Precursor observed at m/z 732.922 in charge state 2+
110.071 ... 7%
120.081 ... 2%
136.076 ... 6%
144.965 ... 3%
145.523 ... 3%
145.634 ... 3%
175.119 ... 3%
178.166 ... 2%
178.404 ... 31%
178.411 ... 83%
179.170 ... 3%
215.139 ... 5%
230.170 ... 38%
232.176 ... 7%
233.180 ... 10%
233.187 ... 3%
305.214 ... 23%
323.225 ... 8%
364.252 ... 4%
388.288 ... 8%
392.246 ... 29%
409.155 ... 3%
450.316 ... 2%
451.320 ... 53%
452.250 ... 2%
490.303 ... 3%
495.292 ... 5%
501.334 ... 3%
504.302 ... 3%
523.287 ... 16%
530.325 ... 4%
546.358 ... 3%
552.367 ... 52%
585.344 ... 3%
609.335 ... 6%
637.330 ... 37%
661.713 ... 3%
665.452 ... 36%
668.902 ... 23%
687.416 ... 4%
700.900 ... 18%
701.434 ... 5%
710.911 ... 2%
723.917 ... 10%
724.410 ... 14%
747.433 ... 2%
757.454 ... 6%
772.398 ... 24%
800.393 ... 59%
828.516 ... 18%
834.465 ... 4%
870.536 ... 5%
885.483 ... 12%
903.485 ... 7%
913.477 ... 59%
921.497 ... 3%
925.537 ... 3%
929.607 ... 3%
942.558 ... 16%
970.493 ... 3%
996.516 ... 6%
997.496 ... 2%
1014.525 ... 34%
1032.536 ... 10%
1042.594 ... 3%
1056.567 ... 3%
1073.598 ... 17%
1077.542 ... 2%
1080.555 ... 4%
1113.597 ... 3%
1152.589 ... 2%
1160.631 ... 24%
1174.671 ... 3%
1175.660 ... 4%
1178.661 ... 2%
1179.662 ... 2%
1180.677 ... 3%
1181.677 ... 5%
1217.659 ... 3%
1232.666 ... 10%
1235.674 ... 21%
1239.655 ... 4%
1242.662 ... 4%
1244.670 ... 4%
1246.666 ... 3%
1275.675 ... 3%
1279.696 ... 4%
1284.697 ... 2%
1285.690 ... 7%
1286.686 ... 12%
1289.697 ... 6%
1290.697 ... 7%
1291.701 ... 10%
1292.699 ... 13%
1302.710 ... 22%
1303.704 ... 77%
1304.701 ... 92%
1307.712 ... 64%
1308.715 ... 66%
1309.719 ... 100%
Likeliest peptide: [+304.2071]-M[+15.9949]ANYLTK[+304.2071]
Assignment confidence: 55%
Not ruled out: [+304.2071]-M[+15.9949]NAYLTK[+304.2071] [20%]
The order of two neighbouring residues is in doubt.
Measured neutral mass: 1463.829 Da
Peak annotations under the best match: Y immonium = 136.076, intact tag = 305.214, y1 = 451.320, b1 = 452.250, a2 = 495.292, b2 = 523.287, y2 = 552.367, a3 = 609.335, b3 = 637.330, y3 = 665.452, prec-H2O++ = 723.917, prec-NH3++ = 724.410, a4 = 772.398, b4 = 800.393, y4 = 828.516, a5 = 885.483, b5 = 913.477, y5-NH3 = 925.537, y5 = 942.558, b6-H2O = 996.516, b6-NH3 = 997.496, b6 = 1014.525

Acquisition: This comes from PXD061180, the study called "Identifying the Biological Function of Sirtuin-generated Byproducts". Material from Homo sapiens was analysed. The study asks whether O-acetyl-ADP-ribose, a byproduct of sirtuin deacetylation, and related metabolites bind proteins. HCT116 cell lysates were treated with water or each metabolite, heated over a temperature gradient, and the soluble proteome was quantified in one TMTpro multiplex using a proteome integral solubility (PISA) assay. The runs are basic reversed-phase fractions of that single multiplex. Recorded for this sample: strain: HCT116; material: cell lysate; extract: soluble fraction after 48-58 °C heat gradient; multiplexed treatments: water control, O-acetyl-ADP-ribose, ADP-ribose, nicotinamide, NAD, AMP (1 mM each). Digested with trypsin. The instrument was Orbitrap Fusion Lumos, and the fragmentation method was HCD.